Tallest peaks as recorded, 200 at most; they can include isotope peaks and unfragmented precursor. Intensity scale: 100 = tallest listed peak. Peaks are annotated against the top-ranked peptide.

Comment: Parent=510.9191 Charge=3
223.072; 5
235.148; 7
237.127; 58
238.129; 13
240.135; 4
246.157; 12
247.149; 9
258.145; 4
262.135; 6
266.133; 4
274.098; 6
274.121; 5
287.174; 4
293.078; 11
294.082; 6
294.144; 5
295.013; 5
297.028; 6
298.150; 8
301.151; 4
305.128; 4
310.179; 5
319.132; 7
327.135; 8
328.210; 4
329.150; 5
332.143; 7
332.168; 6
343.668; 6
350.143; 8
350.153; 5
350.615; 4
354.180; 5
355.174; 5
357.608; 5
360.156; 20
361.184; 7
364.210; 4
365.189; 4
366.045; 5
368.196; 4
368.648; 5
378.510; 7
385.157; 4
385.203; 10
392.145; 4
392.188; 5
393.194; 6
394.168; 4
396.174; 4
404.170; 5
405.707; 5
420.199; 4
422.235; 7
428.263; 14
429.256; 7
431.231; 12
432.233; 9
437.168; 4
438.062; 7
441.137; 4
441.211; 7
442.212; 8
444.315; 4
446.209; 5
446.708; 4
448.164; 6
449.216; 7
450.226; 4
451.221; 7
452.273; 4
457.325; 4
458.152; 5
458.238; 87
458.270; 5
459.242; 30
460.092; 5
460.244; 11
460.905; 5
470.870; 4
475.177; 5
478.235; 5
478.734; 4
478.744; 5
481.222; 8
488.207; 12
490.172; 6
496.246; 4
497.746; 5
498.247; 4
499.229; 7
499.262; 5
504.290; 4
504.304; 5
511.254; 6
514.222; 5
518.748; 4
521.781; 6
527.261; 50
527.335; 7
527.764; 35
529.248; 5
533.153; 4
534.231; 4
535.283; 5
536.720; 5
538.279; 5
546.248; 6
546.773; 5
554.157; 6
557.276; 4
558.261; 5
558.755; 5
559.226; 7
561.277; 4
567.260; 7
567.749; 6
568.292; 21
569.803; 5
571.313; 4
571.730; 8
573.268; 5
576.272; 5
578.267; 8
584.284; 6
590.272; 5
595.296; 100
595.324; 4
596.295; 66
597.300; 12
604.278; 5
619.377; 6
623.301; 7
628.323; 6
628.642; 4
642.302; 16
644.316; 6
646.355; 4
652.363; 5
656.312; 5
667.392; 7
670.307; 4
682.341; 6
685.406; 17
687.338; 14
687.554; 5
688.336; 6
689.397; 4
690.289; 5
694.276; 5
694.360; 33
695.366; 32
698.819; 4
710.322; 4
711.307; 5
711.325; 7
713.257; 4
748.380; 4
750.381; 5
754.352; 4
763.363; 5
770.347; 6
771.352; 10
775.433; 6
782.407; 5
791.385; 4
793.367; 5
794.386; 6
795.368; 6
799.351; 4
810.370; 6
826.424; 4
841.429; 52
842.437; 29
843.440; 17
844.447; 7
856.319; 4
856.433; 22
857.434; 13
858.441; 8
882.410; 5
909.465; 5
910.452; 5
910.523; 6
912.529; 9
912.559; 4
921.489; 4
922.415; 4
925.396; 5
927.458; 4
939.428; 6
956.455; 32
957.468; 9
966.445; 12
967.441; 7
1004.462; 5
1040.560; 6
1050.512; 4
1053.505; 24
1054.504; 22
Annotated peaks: 246.16: y2 +AR, 361.18: y3 +D, 458.24: y4 +P, 595.30: y5 +H, 298.15: y5 2+, 694.36: y6 +V, 841.43: y7 +F, 956.46: y8 +D, 1053.51: y9 +P, 527.26: y9 2+, 584.28: y10 2+ +N, 478.24: b4, 441.21: y4-NH3, 578.27: y5-NH3, 939.43: y8-NH3, 518.75: y9-NH3 2+, 557.28: b5-H2O, 558.26: b5-NH3, 670.31: b12-NH3 2+, 237.13: a2, 360.16: int. PDF, 449.22: int. VHPD, 499.23: int. DFVH, 238.13: a2 isotope, 459.24: y4 isotope, 460.24: y4 2nd isotope, 527.76: y9 2+ isotope, 596.30: y5 isotope, 597.30: y5 2nd isotope, 842.44: y7 isotope, 843.44: y7 2nd isotope, 844.45: y7 3rd isotope, 1054.50: y9 isotope
Leading candidate: TYVNPDFVHPDAR
Match probability: 0.99
Next best: nothing close
Intensity explained: 43%
Backbone bonds with an ion: 9 of 12
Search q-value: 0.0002
Source protein: Protein kinase C gamma type (PRKCG, P05129)
Protein positions: 674-686
Protein's organism: Homo sapiens
Observed mass: 1529.735 Da
Termini: one end was not made by the enzyme
Residues the ladder does not order: T1-V3, A12-R13

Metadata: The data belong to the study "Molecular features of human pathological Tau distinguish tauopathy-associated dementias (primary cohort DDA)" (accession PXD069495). Sample species: Homo sapiens. Sample conditions: material: cerebral cortex; clinical group: chronic traumatic encephalopathy; extract: sarkosyl-insoluble fraction. The digesting enzyme was trypsin. Note that the instrument was timsTOF Pro.